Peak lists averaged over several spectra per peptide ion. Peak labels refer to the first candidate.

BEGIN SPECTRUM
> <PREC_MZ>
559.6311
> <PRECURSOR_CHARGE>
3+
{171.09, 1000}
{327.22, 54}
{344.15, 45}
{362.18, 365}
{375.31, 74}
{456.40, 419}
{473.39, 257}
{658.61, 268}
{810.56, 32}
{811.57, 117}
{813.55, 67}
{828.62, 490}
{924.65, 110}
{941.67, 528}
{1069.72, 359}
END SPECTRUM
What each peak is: b3-H2O at 344.15, b3 at 362.18, y4-NH3 at 456.40, y4 at 473.39, y11++ at 658.61, y7-H2O at 810.56, y7-NH3 at 811.57, y7 at 828.62, y8-NH3 at 924.65, y8 at 941.67, y9 at 1069.72
Ranked matches:
#1 DMDFVQLNQLIGRK	0.90
Modified residues: none; Intensity explained: 71%; Residues the ladder does not order: D1-D3, F4-V5, N8-L10, I11-K14

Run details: The biological source of the sample is Zea mays. How were the ions fragmented? By HCD. Fragment masses are of low resolution, good to about 0.5 m/z.